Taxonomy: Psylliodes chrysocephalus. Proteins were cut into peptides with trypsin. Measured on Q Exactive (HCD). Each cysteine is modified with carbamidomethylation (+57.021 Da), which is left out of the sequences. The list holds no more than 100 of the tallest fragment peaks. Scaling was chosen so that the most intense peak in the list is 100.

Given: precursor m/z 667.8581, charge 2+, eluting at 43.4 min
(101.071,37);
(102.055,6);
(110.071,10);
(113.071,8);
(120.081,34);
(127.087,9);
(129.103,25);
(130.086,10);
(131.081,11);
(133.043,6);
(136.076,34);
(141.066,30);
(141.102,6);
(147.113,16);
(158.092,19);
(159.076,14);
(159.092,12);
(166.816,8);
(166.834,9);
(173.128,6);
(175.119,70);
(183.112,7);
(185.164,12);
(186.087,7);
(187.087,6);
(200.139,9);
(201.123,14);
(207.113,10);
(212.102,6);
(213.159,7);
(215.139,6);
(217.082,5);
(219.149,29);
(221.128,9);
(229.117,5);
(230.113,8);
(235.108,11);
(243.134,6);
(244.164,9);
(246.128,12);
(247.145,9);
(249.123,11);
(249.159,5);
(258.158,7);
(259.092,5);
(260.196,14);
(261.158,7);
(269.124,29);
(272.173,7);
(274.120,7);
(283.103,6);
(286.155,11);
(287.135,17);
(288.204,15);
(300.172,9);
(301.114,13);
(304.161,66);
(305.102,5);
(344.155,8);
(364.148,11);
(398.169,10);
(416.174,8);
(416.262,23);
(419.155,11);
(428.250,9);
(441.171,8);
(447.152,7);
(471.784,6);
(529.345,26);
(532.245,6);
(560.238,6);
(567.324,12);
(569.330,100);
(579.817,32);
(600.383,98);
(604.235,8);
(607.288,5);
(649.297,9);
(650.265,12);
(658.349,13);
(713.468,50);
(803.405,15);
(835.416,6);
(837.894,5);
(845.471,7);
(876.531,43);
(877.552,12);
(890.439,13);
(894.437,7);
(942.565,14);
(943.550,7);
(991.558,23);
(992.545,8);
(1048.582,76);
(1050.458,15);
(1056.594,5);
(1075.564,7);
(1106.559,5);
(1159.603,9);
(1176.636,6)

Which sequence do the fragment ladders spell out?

The 2+ precursor ion, m/z 667.8581, has neutral mass 1333.702 Da.

We read the y series from the C-terminus, starting from water plus a proton (19.018):
y1 175.119: +156.101 = R
y2 288.204: +113.085 = L/I
y3 416.262: +128.058 = Q
y4 529.345: +113.083 = L/I
y5 600.383: +71.038 = A
y6 713.468: +113.085 = L/I
y7 876.531: +163.063 = Y
y8 991.558: +115.027 = D
y9 1048.582: +57.024 = G
y10 1176.636: +128.054 = Q
Going from the last y ion to the whole peptide (MH+): 158.07 = possibly A + S, or G + T (order not shown)

b ions, from the N-terminus, starting at a proton (1.007):
b2 159.076: +158.069 = possibly A + S, or G + T (order not shown)
b3 287.135: +128.059 = Q
b4 344.155: +57.020 = G

From these steps alone: <158.069>QGDYLALQLR. L is written for L/I.

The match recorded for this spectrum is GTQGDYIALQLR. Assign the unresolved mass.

The gap of 158.069 is GT, calculated 158.069.
The whole peptide comes to 1333.699 Da, against 1333.702 measured.

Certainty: very high
Marked peaks:
- 600.383: y5
- 1048.582: y9
- 175.119: y1
- 713.468: y6
- 876.531: y7
- 101.071: Imm-Q
- 136.076: Imm-Y
- 579.817: y10-H2O++
- 141.066: b2-H2O
- 269.124: b3-H2O
- 529.345: y4
- 416.262: y3
- 991.558: y8
- 158.092: y1-NH3
- 287.135: b3
- 288.204: y2
- 159.076: b2
- 301.114: int QGD
- 131.081: a2
- 1159.603: y10-NH3
- 604.235: b6-H2O
- 441.171: b5-H2O
- 344.155: b4
- 230.113: int TQ
- 186.087: int QG
- 1176.636: y10
- 212.102: int TQ-H2O